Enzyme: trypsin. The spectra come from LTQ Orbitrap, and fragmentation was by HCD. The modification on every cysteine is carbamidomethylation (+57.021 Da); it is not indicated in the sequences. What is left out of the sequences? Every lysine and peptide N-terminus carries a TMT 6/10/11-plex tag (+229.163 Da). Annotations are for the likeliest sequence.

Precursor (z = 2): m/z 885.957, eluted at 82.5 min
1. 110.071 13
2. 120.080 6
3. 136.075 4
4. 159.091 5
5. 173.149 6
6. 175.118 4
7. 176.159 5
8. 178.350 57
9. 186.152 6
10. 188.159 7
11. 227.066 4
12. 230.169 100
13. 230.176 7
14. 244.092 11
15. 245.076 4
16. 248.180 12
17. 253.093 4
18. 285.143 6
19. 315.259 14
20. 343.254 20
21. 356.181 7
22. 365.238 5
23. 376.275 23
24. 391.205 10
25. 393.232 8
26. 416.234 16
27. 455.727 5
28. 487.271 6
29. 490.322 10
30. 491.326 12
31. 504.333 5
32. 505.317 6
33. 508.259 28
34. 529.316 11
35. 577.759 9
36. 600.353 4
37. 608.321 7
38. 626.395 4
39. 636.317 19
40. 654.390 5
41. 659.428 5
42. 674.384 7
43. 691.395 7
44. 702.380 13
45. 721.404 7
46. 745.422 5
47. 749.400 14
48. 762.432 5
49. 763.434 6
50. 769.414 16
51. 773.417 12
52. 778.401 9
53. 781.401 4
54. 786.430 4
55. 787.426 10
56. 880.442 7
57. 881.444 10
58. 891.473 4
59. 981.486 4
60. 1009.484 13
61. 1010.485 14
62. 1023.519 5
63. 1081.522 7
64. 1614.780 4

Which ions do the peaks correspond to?
376.275 y1 +K, 505.317 y2 +E, 691.395 y3 +W, 762.432 y4 +A, 891.473 y5 +E, 393.232 b1 +Y, 508.259 b2 +D, 636.317 b3 +Q, 749.400 b4 +L, 880.442 b5 +M, 1009.484 b6 +E, 365.238 a1, 608.321 a3, 721.404 a4, 981.486 a6, 136.075 imm Y, 159.091 imm W, 230.169 tag ion, 1010.485 b6 isotope

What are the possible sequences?
YDQLMEAWEK
Match probability: 99%
Competing matches: none close

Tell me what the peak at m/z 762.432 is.
The signal at m/z 762.432 corresponds to y4, namely the last 4 residues (AWEK), charge 1+.

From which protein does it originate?
Nuclear receptor corepressor 1 (NCOR1, O75376, Homo sapiens), residues 311 to 320; the same sequence is also encoded elsewhere (other genes: 3).